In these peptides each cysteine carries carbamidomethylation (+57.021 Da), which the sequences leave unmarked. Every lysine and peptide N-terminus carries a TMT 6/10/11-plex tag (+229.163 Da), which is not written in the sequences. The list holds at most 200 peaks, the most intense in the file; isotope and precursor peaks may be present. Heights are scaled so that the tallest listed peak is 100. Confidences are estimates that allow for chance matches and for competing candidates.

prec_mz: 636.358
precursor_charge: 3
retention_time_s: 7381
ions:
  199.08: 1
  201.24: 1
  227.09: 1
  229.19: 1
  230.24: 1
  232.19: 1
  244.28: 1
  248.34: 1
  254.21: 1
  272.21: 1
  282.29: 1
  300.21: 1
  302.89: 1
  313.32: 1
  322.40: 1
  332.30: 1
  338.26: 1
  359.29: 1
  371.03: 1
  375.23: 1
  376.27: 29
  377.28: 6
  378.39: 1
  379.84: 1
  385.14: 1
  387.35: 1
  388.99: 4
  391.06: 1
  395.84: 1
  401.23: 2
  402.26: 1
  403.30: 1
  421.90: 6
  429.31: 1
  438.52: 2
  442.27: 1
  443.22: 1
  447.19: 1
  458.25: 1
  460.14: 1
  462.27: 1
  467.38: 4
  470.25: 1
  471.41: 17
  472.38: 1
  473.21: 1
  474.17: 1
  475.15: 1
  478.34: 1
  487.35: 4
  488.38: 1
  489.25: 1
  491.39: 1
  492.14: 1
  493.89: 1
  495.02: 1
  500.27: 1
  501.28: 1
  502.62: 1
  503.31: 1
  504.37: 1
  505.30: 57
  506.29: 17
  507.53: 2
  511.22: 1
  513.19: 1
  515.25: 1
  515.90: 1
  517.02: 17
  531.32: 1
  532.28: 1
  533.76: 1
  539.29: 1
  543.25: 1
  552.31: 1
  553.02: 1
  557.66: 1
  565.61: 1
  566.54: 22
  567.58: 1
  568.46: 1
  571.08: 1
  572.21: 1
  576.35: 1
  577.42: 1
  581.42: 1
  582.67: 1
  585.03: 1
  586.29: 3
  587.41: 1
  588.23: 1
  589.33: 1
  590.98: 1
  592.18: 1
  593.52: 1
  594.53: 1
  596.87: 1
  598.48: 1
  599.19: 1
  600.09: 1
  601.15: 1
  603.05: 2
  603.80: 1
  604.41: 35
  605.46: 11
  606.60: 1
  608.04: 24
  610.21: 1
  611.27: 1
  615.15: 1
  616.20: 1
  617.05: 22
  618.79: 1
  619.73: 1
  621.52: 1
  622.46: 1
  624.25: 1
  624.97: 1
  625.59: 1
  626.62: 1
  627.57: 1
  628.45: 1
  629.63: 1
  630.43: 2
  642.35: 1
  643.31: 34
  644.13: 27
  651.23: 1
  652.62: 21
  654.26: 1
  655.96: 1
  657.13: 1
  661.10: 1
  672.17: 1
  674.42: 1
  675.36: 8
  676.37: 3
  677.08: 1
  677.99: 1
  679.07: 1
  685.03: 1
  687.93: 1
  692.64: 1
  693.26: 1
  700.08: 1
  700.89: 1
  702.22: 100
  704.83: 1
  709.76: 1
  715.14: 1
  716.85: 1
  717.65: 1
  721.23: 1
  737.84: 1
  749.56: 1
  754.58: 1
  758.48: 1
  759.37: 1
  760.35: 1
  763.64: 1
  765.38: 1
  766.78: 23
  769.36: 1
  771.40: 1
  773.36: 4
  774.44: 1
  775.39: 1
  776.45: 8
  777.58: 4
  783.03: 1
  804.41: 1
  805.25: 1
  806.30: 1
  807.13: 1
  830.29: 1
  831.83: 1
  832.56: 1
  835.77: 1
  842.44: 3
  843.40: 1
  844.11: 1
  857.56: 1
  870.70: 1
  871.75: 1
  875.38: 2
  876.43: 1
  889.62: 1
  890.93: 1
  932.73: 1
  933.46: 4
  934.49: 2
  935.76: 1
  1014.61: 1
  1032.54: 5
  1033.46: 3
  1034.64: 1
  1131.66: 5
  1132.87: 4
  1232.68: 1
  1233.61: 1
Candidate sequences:
* TEALECVVTAVEK (99%)
Chemical formula: C77[13C]8H145N17[15N]2O27S; Monoisotopic mass: 1906.0487 Da; Explained intensity: 76%; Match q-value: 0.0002; Source protein: Dynein light chain (PAPYR_5726, A0ABQ8UH05); Position in protein: 46-58; Organism: Paratrimastix pyriformis; Precursor neutral mass: 1906.052 Da; Residues whose order the peaks leave open: T1-E5
Peak labels: 376.27 = y1, 505.30 = y2, 604.41 = y3, 675.36 = y4, 776.45 = y5, 388.99 = y5^2, 438.52 = y6^2, 773.36 = b5, 933.46 = b6, 467.38 = b6^2, 1032.54 = b7, 517.02 = b7^2, 1131.66 = b8, 566.54 = b8^2, 617.05 = b9^2, 652.62 = b10^2, 702.22 = b11^2, 766.78 = b12^2, 487.35 = y2-H2O, 586.29 = y3-H2O, 608.04 = b9-H2O^2, 643.31 = b10-H2O^2, 377.28 = y1 M+1, 488.38 = y2-H2O M+1, 506.29 = y2 M+1, 587.41 = y3-H2O M+1, 605.46 = y3 M+1, 676.37 = y4 M+1, 774.44 = b5 M+1, 777.58 = y5 M+1, 934.49 = b6 M+1, 1033.46 = b7 M+1

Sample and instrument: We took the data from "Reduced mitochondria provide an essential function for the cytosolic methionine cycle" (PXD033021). The sample material stems from Paratrimastix pyriformis. The sample: material: cells; tmt channels: differential centrifugation subcellular fractions (LOPIT). The enzyme used for digestion was trypsin. The mass spectrometer used was Orbitrap Fusion, with CID as the fragmentation method. Fragment m/z values are accurate only to about 0.5.